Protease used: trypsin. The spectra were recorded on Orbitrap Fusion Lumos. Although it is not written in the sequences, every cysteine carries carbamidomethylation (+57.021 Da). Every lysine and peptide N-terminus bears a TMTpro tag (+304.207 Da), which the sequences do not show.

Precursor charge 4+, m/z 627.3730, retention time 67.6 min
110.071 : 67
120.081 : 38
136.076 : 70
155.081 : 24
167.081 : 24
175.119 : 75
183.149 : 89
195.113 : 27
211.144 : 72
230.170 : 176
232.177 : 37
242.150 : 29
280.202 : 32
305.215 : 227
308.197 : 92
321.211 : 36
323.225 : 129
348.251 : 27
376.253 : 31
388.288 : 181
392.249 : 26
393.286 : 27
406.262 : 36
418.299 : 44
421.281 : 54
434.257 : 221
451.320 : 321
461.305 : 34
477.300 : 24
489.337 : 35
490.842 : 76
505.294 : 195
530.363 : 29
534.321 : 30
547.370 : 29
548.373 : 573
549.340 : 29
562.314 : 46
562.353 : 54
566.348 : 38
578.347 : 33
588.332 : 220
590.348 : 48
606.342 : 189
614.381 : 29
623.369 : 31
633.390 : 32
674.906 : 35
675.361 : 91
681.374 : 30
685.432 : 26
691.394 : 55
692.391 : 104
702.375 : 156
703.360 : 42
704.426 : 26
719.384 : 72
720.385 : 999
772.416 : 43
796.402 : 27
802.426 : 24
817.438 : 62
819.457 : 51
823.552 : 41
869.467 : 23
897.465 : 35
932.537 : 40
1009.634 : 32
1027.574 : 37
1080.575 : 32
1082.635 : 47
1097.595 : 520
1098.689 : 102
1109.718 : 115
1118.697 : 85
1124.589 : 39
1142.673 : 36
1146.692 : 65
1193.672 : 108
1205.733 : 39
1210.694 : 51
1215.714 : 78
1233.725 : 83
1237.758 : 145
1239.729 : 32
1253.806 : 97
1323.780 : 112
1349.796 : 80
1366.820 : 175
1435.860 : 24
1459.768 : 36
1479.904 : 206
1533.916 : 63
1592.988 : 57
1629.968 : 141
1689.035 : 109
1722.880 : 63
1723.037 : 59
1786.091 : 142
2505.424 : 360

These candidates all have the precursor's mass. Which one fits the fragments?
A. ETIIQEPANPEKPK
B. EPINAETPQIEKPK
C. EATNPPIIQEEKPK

Chosen: C (EATNPPIIQEEKPK). Count the b and y ions that match: 5 for A, 5 for B and 13 for C.

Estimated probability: 99%
Fragment ions: y1 451.320 | y2 548.373 | y3++ 490.842 | y4 1109.718 | y6 1366.820 | y7 1479.904 | y8 1592.988 | b1 434.257 | b2 505.294 | b3 606.342 | b4 720.385 | b5 817.438 | b7 1027.574 | y2-H2O 530.363 | y6-NH3 1349.796 | y6-H2O++ 674.906 | b3-H2O 588.332 | b4-H2O 702.375 | b4-NH3 703.360 | b6-NH3 897.465 | a1 406.262 | a2 477.300 | a3 578.347 | a4 692.391 | int. PI-CO 183.149 | int. PP 195.113 | int. PI 211.144 | int. IQ 242.150 | int. PPI 308.197 | int. PPII 421.281 | int. PPIIQ 549.340 | int. EK 562.353 | int. EEK 691.394 | int. QEEK 819.457 | tag ion 305.215